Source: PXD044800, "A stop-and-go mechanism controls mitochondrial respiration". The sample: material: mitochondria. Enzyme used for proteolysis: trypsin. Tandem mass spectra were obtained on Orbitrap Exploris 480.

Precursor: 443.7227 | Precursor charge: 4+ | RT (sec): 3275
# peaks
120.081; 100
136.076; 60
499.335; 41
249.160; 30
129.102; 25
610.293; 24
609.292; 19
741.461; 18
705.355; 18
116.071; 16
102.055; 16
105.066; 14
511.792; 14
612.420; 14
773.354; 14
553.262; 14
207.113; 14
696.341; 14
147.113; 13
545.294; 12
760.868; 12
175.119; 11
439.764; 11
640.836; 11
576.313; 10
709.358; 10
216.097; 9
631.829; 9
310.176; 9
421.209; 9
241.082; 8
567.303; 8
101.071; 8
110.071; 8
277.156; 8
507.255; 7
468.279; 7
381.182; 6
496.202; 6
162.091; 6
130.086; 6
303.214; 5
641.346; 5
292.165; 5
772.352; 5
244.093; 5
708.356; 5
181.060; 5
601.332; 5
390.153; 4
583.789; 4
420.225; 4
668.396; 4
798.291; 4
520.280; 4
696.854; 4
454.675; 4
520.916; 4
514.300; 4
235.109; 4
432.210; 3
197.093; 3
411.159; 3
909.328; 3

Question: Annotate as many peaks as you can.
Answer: y1 (175.119), y2 (303.214), y4 (499.335), y5 (612.420), y6 (741.461), y7^2 (439.764), y8^2 (468.279), y9^2 (511.792), y10^2 (576.313), y11^2 (640.836), y12^2 (705.355), b2 (235.109), y10-H2O^2 (567.303), y11-H2O^2 (631.829), y13-NH3^2 (760.868), a2 (207.113), internal SQ (216.097), internal ESGH (411.159), imm(Q) (101.071), imm(E) (102.055), imm(H) (110.071), imm(F) (120.081)

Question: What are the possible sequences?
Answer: FSQEEESGHEIPVKR
Assignment confidence: confident, 99%

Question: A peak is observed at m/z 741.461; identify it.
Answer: Peak at m/z 741.461, assigned y6: the last 6 residues (EIPVKR), charge 1+.

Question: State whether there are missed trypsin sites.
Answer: The number of missed sites is 1: after K14.